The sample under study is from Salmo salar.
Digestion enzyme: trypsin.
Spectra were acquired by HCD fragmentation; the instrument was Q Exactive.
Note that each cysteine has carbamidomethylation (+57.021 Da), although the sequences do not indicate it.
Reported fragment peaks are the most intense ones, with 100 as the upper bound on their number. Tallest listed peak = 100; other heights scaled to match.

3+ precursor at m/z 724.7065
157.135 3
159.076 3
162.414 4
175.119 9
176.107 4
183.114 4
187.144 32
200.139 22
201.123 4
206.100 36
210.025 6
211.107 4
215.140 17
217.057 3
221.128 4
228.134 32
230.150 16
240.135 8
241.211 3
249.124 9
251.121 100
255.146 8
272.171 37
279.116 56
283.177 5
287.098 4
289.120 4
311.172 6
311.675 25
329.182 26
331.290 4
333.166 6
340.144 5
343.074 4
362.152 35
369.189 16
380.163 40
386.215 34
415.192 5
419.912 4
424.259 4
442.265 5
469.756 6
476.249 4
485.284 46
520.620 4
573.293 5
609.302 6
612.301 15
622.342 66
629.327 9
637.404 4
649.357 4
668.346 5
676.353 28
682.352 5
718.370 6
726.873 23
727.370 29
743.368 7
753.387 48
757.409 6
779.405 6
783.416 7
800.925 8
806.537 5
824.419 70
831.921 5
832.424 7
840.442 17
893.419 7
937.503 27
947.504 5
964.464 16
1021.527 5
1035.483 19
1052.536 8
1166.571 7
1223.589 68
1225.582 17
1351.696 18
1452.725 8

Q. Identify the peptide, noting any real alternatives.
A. MFTINLTKGNDIAMHVNPR
Estimated probability: 99%

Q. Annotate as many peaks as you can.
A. {"175.119": "y1", "187.144": "TI-CO internal", "200.139": "IN-CO internal", "215.140": "TI internal", "221.128": "FT-CO internal", "228.134": "IN internal", "230.150": "TK internal", "249.124": "FT internal", "251.121": "a2", "255.146": "y2-NH3", "272.171": "y2", "279.116": "b2", "287.098": "GND internal", "311.172": "VNP internal", "311.675": "y5^2", "329.182": "TIN internal", "340.144": "AMH internal", "362.152": "b3-H2O", "369.189": "y3-NH3", "380.163": "b3", "386.215": "y3", "415.192": "KGND internal", "442.265": "TINL internal", "476.249": "FTIN internal", "485.284": "y4", "609.302": "b11-H2O^2", "612.301": "y11^2", "622.342": "y5", "676.353": "y12^2", "726.873": "y13^2", "727.370": "y13^2+i", "753.387": "y6", "783.416": "y14^2", "824.419": "y7", "831.921": "y15-NH3^2", "832.424": "y15-NH3^2+i", "840.442": "y15^2", "937.503": "y8", "947.504": "y17^2", "1052.536": "y9", "1166.571": "y10", "1223.589": "y11", "1351.696": "y12", "1452.725": "y13"}

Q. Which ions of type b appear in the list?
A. b2 and b3.

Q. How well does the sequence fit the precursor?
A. Error in ppm: -0.1 (calculated m/z 724.7066).